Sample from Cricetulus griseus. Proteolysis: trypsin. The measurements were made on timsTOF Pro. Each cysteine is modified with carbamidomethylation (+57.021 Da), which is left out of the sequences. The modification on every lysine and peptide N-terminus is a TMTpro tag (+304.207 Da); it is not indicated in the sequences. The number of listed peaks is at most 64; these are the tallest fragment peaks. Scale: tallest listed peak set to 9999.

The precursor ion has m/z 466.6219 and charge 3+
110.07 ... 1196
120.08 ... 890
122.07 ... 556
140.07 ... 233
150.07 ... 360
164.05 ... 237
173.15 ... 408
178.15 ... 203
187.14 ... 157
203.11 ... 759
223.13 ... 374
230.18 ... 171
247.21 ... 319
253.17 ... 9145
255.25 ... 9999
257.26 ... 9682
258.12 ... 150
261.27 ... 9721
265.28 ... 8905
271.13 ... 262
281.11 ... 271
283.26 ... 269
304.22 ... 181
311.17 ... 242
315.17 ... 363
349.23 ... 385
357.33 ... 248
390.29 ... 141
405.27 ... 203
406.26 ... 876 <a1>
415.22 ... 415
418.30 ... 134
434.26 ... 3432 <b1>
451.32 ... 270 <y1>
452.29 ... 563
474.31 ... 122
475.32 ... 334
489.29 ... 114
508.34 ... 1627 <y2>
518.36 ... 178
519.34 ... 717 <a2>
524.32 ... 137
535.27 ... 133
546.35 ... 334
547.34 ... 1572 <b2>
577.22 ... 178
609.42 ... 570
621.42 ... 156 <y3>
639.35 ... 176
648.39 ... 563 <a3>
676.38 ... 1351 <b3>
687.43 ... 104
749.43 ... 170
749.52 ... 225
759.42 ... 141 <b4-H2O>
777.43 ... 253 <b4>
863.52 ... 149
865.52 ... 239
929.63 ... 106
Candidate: ELETLGK
How sure: 99%
Other candidates: none
Mods: only the fixed ones; Elemental formula: C50[13C]14H110N10[15N]4O19; Calculated mass: 1396.8423 Da; Explained intensity: 15%; Bonds covered: 6 of 6; Neutral mass: 1396.844 Da; Order not fixed by the main ion series: none